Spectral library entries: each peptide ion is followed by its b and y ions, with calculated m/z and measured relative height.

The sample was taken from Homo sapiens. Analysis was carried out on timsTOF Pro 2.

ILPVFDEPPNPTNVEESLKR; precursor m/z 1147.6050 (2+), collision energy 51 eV
227.175	83	b2
685.392	59	b6
814.435	100	b7
974.527	83	y8
1122.583	51	b10
1172.627	53	y10
1480.775	36	y13

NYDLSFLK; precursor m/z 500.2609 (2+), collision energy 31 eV
260.197	77	y2
278.114	45	b2
393.140	12	b3
407.265	63	y3
494.297	65	y4
607.381	100	y5
722.408	95	y6
885.472	46	y7

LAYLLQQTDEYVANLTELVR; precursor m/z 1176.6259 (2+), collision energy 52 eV
348.192	58	b3
461.276	30	b4
574.360	86	b5
617.362	63	y5
702.419	39	b6
844.489	100	y7
915.526	71	y8
1014.594	81	y9
1046.552	19	b9
1177.658	65	y10

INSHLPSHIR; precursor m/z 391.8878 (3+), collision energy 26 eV
288.203	53	y2
425.262	100	y3
430.248	38	y7^2
452.225	24	b4
473.764	64	y8^2
512.294	40	y4
530.786	74	y9^2
609.347	79	y5
722.431	98	y6
749.394	20	b7
859.490	49	y7
886.453	30	b8
946.522	30	y8